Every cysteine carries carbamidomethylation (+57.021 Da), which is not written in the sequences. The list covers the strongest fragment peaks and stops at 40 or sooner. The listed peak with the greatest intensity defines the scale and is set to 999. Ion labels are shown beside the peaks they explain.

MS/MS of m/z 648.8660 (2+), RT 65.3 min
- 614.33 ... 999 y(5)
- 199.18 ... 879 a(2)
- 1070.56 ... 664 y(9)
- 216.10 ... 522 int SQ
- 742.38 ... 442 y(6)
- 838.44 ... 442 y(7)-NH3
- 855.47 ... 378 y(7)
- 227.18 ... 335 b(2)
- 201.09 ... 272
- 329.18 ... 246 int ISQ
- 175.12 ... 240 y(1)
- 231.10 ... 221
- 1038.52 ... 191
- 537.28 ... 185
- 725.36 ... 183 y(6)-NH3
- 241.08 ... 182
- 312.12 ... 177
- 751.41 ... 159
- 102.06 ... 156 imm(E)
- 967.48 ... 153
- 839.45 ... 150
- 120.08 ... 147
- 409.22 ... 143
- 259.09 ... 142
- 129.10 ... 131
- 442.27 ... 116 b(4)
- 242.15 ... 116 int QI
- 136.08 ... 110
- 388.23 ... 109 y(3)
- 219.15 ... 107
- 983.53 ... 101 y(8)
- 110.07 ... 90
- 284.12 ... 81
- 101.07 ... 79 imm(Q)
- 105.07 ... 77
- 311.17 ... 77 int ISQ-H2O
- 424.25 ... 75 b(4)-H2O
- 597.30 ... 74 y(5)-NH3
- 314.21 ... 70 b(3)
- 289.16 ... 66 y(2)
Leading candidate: LISQIQPEVNR (0.99)
Chemical formula: C56H97N17O18 | Calculated mass: 1295.7197 Da | Mass error: -1.8 ppm | Organism: Mus musculus | Residues whose order the peaks leave open: P7-E8

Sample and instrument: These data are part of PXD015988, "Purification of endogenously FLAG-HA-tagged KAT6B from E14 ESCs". The sample originates from Mus musculus. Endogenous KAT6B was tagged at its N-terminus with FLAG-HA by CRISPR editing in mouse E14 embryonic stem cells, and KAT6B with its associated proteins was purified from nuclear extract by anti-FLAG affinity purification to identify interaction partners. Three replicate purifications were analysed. Recorded for this sample: strain: E14 embryonic stem cells; material: nuclear extract; genotype: endogenous N-terminal FLAG-HA-tagged Kat6b; treatment: FLAG affinity purification, bait KAT6B; extract: anti-FLAG pull-down eluate, in-gel trypsin digest. Digestion enzyme: trypsin. Data were collected with HCD fragmentation on Orbitrap Fusion Lumos.